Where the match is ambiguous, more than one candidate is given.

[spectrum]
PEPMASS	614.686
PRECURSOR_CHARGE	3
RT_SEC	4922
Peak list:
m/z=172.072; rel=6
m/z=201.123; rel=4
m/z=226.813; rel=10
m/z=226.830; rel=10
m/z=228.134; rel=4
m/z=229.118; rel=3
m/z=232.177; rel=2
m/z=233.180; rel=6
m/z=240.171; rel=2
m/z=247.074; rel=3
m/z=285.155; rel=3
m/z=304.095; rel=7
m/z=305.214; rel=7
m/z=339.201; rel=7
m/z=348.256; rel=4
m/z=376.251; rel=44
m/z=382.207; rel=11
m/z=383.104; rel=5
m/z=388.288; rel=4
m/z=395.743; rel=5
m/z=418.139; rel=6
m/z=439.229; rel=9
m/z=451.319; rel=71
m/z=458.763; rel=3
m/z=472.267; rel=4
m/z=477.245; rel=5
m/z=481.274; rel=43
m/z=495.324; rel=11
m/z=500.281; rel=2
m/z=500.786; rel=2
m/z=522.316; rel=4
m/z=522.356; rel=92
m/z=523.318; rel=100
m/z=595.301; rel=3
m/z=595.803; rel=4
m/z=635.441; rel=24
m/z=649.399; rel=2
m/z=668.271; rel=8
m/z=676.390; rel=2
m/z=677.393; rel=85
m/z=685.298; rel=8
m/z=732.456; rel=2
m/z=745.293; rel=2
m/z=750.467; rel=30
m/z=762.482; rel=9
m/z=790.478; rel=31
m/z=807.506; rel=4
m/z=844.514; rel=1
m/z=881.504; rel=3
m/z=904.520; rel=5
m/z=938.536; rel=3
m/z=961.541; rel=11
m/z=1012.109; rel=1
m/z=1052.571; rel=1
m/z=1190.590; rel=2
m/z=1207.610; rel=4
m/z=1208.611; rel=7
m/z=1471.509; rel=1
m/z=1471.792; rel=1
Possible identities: {"[+304.2071]-AFPGLNGMDLAK[+304.2071]": "99%"}
Mods: a TMTpro tag on the N-terminus and a TMTpro tag on K12
Share of listed intensity explained: 79%
Bond coverage: 10 of 11
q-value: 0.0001
Matched peaks: 172.072 [int(NG)], 201.123 [int(DL-28)], 228.134 [int(LN)], 229.118 [int(DL)], 247.074 [int(MD)], 285.155 [int(GLN)], 304.095 [int(GMD)], 305.214 [whole tag], 348.256 [a1], 376.251 [b1], 382.207 [int(PGLN)], 418.139 [int(NGMD)], 439.229 [int(PGLNG)], 451.319 [y1], 495.324 [a2], 522.356 [y2], 523.318 [b2], 635.441 [y3], 649.399 [a4], 677.393 [b4], 732.456 [y4-18], 750.467 [y4], 762.482 [a5], 790.478 [b5], 881.504 [y5], 904.520 [b6], 938.536 [y6], 961.541 [b7], 1052.571 [y7], 1190.590 [b9-17], 1207.610 [b9]

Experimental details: Proteins were subjected to digestion with trypsin. Run on Orbitrap Fusion Lumos.